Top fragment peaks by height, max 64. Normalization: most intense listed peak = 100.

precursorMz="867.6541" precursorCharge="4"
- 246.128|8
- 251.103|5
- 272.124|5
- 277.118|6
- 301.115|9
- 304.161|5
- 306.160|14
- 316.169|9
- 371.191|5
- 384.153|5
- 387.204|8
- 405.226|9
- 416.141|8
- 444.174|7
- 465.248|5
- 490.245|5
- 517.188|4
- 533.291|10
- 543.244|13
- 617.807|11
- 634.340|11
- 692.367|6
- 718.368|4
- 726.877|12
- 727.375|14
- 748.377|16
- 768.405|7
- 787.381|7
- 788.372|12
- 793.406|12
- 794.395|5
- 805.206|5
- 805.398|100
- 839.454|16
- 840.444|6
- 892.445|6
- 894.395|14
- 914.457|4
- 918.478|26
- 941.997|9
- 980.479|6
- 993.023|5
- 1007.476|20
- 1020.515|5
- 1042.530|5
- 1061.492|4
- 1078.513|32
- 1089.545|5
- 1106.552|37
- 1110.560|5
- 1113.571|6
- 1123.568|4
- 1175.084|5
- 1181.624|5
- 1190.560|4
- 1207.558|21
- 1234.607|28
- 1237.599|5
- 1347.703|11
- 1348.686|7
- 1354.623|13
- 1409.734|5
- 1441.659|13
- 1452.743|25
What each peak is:
- y2 +MR, 306.16
- y3 +V, 405.23
- y4 +Q, 533.29
- y5 +T, 634.34
- y6 +N, 748.38
- y7 +G, 805.40
- y8 +I, 918.48
- y9 +C(+57.02), 1078.51
- y10 +E, 1207.56
- y11 +F, 1354.62
- y12 +S, 1441.66
- b4, 444.17
- b5 +V, 543.24
- b8 +VDH, 894.40
- b9 +I, 1007.48
- b10 +V, 1106.55
- b11 +Q, 1234.61
- b11²⁺, 617.81
- b12 +L, 1347.70
- y7-H2O, 787.38
- y7-NH3, 788.37
- y9-NH3, 1061.49
- int(YS), 251.10
- int(FE), 277.12
- int(DGGA), 301.12
- int(VDHI), 465.25
Top candidate: DVDNVVDHIVQLTDGGADYSFEC(+57.02)IGNTQVMR (prob. 99%)
Elemental formula: C146H227N41O53S2
Calculated monoisotopic mass: 3466.5769 Da
Bonds covered: 18 of 30
Organism: Cupriavidus metallidurans

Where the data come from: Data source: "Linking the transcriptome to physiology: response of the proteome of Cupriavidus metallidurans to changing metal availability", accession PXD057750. The sample comes from Cupriavidus metallidurans CH34. The sample: medium: Tris-buffered mineral salt medium with sodium gluconate. The protease here was trypsin. Fragmentation was carried out by HCD, with Orbitrap Exploris 480 as the instrument.